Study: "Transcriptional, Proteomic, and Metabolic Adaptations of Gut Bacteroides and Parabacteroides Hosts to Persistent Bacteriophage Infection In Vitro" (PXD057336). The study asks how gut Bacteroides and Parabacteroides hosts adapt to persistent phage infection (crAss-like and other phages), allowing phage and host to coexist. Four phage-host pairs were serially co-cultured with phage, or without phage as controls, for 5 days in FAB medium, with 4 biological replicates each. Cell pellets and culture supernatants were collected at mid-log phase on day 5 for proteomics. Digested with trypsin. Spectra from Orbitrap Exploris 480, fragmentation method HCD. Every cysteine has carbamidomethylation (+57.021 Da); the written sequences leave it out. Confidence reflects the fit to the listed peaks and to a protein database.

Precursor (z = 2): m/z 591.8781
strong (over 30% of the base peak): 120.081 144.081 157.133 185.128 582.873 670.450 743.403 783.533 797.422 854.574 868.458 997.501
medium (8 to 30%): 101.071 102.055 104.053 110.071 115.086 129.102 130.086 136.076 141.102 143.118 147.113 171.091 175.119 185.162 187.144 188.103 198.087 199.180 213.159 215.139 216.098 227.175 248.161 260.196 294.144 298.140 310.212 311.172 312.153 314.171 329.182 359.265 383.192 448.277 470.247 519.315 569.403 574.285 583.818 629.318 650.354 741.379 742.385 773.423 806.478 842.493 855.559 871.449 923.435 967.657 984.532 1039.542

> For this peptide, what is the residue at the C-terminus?
K, that is, lysine.

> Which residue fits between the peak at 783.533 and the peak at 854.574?
Gap: 71.041 | Match: alanine (A) | Residue mass: 71.037

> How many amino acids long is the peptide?
11 residues.

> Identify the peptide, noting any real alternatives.
1. QSLAITPIVLK [0.99]

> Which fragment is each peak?
| m/z | ion |
|---|---|
| 670.450 | y6 |
| 582.873 | precursor-H2O(2+) |
| 783.533 | y7 |
| 854.574 | y8 |
| 147.113 | y1 |
| 101.071 | a1 |
| 569.403 | y5 |
| 129.102 | y1-H2O |
| 383.192 | b4-NH3 |
| 312.153 | b3-NH3 |
| 967.657 | y9 |
| 216.098 | b2 |
| 260.196 | y2 |
| 198.087 | b2-H2O |
| 130.086 | y1-NH3 |
| 311.172 | b3-H2O |
| 188.103 | a2 |
| 359.265 | y3 |
| 806.478 | b8-H2O |
| 329.182 | b3 |
| 310.212 | PIV internal |
Probable co-eluting peptide: ALEAFMASITK [z=2] - b2 185.128, y2 248.161, b3 314.171, y4 448.277, y5 519.315, y6 650.354, y7 797.422, y8 868.458, y9 997.501